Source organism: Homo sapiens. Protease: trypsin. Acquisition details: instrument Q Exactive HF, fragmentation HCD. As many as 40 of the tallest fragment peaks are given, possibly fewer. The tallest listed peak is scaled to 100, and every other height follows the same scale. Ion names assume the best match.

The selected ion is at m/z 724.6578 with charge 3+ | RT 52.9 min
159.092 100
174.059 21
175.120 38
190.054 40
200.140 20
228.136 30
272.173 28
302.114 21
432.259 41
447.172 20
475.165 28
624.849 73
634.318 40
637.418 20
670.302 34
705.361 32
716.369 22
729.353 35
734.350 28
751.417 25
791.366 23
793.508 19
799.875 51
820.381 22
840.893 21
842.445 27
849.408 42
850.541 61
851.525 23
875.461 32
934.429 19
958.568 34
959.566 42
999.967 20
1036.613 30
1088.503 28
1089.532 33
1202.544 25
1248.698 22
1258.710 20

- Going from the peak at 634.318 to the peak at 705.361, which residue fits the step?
  Peak-to-peak difference 71.043; matches alanine (A), residue mass 71.037.

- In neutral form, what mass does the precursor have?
  Computed: 2170.952 Da. Method: (m/z − 1.00728) × 3.

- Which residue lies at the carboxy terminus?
  Arginine, symbol R.

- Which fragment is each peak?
  y_1 at 175.120, y_4 at 432.259, y_6 at 634.318, y_7 at 705.361, y_8 at 820.381, y_9 at 934.429, y_11 at 1088.503, y_12 at 1202.544, y_13++ at 670.302, y_14++ at 734.350, y_15++ at 799.875, y_16++ at 849.408, y_18++ at 999.967, b_1 at 174.059, b_3 at 475.165, y_15-NH3++ at 791.366, y_16-NH3++ at 840.893, a_3 at 447.172, internal DW at 302.114, immonium W at 159.092

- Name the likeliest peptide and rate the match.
  [Acetyl]-MDWVMKHNGPNDASDGTVR
How sure: 0.99

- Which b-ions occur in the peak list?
  b1 and b3.

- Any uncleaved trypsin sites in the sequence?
  Cleavage did not occur after K6; the total is 1.

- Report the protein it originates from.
  Heterogeneous nuclear ribonucleoprotein H3 (HNRNPH3, P31942), residues 1 to 19.